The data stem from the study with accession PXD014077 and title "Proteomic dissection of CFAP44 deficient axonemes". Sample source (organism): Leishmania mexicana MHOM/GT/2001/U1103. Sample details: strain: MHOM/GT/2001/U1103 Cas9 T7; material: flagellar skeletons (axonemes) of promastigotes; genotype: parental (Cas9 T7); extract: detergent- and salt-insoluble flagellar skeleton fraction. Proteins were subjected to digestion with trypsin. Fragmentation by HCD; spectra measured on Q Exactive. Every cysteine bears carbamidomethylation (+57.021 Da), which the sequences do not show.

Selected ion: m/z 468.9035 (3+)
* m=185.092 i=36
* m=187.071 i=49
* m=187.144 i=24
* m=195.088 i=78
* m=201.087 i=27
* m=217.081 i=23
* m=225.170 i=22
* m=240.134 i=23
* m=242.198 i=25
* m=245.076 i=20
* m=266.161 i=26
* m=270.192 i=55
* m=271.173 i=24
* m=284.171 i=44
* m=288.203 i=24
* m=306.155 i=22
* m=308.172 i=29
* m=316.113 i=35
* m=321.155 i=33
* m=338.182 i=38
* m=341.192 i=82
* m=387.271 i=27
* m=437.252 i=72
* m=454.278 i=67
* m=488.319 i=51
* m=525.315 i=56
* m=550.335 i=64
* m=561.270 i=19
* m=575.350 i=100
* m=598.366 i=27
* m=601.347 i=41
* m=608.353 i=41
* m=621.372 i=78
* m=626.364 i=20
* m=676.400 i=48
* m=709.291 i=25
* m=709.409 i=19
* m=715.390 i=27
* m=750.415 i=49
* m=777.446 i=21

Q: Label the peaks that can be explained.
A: 266.161 is y2-H2O; 284.171 is y2; 308.172 is int. LGH; 341.192 is y3; 437.252 is y4-NH3; 454.278 is y4; 561.270 is b5; 601.347 is y5; 715.390 is y6

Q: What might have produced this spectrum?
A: MKETAENFLGHK (confidence 0.99)
Further peaks fit a co-eluting peptide: RIPTGTTTSTVIR (3+), giving 270.192 is b2; 288.203 is y2; 387.271 is y3; 488.319 is y4; 525.315 is b5; 575.350 is y5; 626.364 is b6; 676.400 is y6; 777.446 is y7